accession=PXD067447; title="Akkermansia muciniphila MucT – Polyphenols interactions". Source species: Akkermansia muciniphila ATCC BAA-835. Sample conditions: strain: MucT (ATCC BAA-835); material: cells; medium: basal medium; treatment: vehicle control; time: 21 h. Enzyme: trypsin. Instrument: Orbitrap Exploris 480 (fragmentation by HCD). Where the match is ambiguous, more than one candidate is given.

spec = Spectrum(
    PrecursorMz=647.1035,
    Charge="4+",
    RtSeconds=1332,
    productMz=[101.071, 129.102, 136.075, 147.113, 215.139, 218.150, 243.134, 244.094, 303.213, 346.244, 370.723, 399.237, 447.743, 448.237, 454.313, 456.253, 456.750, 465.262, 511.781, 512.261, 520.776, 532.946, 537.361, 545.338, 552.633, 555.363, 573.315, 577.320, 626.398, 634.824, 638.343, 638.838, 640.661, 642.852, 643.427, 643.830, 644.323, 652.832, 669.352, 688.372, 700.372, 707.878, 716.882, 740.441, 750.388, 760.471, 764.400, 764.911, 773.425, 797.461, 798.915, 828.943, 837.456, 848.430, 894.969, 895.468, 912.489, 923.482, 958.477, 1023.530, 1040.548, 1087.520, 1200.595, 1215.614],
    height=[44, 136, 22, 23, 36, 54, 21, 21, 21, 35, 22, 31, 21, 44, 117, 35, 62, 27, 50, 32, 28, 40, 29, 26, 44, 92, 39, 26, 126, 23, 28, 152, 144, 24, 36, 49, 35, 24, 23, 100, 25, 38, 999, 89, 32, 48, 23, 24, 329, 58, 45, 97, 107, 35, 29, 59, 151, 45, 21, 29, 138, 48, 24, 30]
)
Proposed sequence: VRVVTANGDQLGVMNTRDALEKAK [almost certain, 99%]
Molecular formula: C108H189N35O36S | Matched intensity: 78% | Measured neutral mass: 2584.385 Da
Peak labels: 147.113 is y1 | 218.150 is y2 | 346.244 is y3 | 573.315 is y10^2 | 638.838 is y11^2 | 688.372 is y12^2 | 716.882 is y13^2 | 773.425 is y14^2 | 837.456 is y15^2 | 894.969 is y16^2 | 923.482 is y17^2 | 454.313 is b4 | 555.363 is b5 | 626.398 is b6 | 740.441 is b7 | 370.723 is b7^2 | 797.461 is b8 | 399.237 is b8^2 | 912.489 is b9 | 456.750 is b9^2 | 1040.548 is b10 | 520.776 is b10^2 | 577.320 is b11^2 | 129.102 is y1-H2O | 707.878 is y13-H2O^2 | 764.911 is y14-NH3^2 | 828.943 is y15-NH3^2 | 895.468 is b9-NH3 | 447.743 is b9-H2O^2 | 448.237 is b9-NH3^2 | 1023.530 is b10-NH3 | 512.261 is b10-NH3^2 | 215.139 is int(LE-CO) | 243.134 is int(LE) | 244.094 is int(DQ) | 456.253 is int(RDAL) | 101.071 is imm Q